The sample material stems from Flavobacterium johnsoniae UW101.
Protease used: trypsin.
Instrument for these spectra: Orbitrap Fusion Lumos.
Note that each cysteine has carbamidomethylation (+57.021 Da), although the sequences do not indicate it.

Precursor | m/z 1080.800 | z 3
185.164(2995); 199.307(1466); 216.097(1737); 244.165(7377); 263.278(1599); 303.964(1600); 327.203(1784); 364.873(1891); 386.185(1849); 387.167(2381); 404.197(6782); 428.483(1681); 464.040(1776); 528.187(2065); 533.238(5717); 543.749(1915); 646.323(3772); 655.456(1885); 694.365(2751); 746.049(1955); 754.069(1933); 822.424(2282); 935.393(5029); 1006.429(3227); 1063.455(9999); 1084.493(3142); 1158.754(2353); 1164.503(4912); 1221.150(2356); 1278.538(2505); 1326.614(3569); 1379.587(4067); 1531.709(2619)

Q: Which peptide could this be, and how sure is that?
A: VLNMVHQM[Oxidation]DLEGFGNCTNTGACEIECPK
Match probability: 0.98

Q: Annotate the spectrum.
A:
- a2, 185.16
- internal TN, 216.10
- y2, 244.17
- b3, 327.20
- y3-H2O, 386.19
- y3-NH3, 387.17
- y3, 404.20
- internal HQM[Oxidation]D, 528.19
- y4, 533.24
- y5, 646.32
- b6, 694.37
- b7, 822.42
- y7, 935.39
- y8, 1006.43
- y9, 1063.46
- b9, 1084.49
- y10, 1164.50
- y11, 1278.54
- b11, 1326.61
- y12, 1379.59

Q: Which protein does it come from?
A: Succinate dehydrogenase/fumarate reductase iron-sulfur subunit (Fjoh_0675, A5FM51), residues 200 to 227.

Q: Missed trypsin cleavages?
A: There are none.